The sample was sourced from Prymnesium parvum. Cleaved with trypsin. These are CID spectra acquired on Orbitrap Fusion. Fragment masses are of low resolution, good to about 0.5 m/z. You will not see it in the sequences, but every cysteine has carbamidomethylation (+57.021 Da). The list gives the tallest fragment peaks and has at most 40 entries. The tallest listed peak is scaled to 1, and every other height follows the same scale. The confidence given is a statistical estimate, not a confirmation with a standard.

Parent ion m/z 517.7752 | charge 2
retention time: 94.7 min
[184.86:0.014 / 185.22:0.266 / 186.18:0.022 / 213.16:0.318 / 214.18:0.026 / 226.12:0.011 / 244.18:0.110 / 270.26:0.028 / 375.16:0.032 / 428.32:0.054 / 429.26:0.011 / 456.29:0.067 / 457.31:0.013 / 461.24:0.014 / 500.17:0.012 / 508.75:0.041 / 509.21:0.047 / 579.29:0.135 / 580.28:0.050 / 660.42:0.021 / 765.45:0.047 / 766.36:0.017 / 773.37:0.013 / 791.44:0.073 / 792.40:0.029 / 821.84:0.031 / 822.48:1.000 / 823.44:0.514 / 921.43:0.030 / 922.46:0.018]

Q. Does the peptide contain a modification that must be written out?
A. Negative.

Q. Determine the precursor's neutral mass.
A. The value is 1033.536 Da, the product of (m/z − 1.00728) and 2.

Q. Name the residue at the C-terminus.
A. Residue: lysine (K).

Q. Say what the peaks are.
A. y7 822.48, y7 isotope 823.44, b2 213.16, a2 185.22, y5 579.29, y2 244.18, b7 791.44, b4 456.29, a4 428.32, y5 isotope 580.28, y6 765.45, prec-H2O 2+ 508.75, y3 375.16, y8 921.43, b7 isotope 792.40, b3 270.26, b6 660.42, y8 isotope 922.46, y6 isotope 766.36, b7-H2O 773.37, b4 isotope 457.31

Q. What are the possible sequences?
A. LVGWGFMPK
Estimated confidence: 99%

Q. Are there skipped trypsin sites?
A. Missed cleavages: none.

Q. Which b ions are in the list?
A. b2, b3, b4, b6 and b7.